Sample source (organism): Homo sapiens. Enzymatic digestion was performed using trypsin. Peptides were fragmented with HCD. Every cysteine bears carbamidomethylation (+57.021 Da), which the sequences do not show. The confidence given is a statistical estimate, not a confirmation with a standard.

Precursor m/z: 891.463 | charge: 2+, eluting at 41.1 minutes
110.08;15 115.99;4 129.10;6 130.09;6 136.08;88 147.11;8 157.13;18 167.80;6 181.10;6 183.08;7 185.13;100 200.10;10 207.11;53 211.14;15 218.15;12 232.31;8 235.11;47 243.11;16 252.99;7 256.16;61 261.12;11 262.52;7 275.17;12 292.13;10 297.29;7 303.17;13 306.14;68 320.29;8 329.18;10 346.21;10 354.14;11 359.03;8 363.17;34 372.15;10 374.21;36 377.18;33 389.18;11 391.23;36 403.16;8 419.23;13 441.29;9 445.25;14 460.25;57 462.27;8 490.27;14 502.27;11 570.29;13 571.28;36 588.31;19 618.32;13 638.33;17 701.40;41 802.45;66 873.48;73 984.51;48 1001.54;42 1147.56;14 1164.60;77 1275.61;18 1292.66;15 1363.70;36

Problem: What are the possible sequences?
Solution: {"LAAYAQYQATLQNQAK": "near certain, 99%"}

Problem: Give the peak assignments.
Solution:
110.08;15[?] 115.99;4[?] 129.10;6[y1-H2O] 130.09;6[y1-NH3] 136.08;88[imm Y] 147.11;8[y1] 157.13;18[a2] 167.80;6[?] 181.10;6[?] 183.08;7[?] 185.13;100[b2] 200.10;10[internal AQ] 207.11;53[internal AY-CO] 211.14;15[?] 218.15;12[y2] 232.31;8[?] 235.11;47[internal AY] 243.11;16[internal QN] 252.99;7[?] 256.16;61[b3] 261.12;11[?] 262.52;7[?] 275.17;12[?] 292.13;10[internal QY] 297.29;7[?] 303.17;13[?] 306.14;68[internal AAY] 320.29;8[?] 329.18;10[y3-NH3] 346.21;10[y3] 354.14;11[?] 359.03;8[?] 363.17;34[internal YAQ] 372.15;10[?] 374.21;36[?] 377.18;33[internal AAYA] 389.18;11[?] 391.23;36[a4] 403.16;8[?] 419.23;13[b4] 441.29;9[?] 445.25;14[?] 460.25;57[y4] 462.27;8[a5] 490.27;14[b5] 502.27;11[?] 570.29;13[?] 571.28;36[y5-NH3] 588.31;19[y5] 618.32;13[b6] 638.33;17[y11-NH3²⁺] 701.40;41[y6] 802.45;66[y7] 873.48;73[y8] 984.51;48[y9-NH3] 1001.54;42[y9] 1147.56;14[y10-NH3] 1164.60;77[y10] 1275.61;18[?] 1292.66;15[y11] 1363.70;36[y12]